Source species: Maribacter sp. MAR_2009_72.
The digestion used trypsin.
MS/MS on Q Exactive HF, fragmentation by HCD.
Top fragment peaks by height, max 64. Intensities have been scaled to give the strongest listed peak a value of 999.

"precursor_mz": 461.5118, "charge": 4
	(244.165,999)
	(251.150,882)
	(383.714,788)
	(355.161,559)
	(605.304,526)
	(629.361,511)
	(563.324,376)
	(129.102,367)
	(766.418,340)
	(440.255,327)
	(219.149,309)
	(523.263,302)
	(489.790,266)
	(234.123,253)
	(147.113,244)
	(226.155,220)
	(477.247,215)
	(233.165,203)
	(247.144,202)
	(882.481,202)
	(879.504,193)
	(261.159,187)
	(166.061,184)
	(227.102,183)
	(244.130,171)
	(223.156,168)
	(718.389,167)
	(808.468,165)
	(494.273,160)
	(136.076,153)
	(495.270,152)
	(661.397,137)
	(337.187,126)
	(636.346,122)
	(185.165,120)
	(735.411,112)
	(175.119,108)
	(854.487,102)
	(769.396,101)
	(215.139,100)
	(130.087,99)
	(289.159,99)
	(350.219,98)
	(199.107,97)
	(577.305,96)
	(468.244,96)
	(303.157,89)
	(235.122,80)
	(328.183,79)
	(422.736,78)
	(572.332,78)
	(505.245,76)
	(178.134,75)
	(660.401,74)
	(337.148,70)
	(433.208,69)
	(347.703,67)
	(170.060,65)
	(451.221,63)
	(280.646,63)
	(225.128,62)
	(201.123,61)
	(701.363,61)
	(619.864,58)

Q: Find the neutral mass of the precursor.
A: With 1.00728 as the proton mass, (m/z − 1.00728) × 4 = 1842.018 Da.

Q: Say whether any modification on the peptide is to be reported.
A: No reportable modification.

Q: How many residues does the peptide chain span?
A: 17 residues in total.

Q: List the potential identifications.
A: LHPEQLFVLHGGTGLPK
P(correct): 0.99

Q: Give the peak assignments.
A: 147.113 y(1) +K | 244.165 y(2) +P | 629.361 y(7) | 766.418 y(8) +H | 383.714 y(8)(2+) | 879.504 y(9) +L | 440.255 y(9)(2+) | 489.790 y(10)(2+) +V | 563.324 y(11)(2+) +F | 619.864 y(12)(2+) +L | 251.150 b(2) +LH | 477.247 b(4) +PE | 605.304 b(5) +Q | 303.157 b(5)(2+) | 718.389 b(6) +L | 636.346 b(11)(2+) | 129.102 y(1)-H2O | 130.087 y(1)-NH3 | 226.155 y(2)-H2O | 701.363 b(6)-NH3 | 223.156 a(2) | 577.305 a(5) | 199.107 internal PE-CO | 219.149 internal FV-CO | 227.102 internal PE | 233.165 internal LF-CO | 247.144 internal FV | 261.159 internal LF | 337.148 internal PEQ-H2O | 350.219 internal VLH | 355.161 internal PEQ | 468.244 internal PEQL

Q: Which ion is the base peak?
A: That's y(2) at m/z 244.165, in other words the last 2 residues (PK), charge 1+.

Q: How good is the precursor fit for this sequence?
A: From the calculated m/z, 461.5111, an error of +1.6 ppm follows.

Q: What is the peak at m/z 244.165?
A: m/z 244.165: y(2), the last 2 residues (PK), charge 1+.

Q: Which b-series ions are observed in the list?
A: b2, b4, b5, b6 and b11.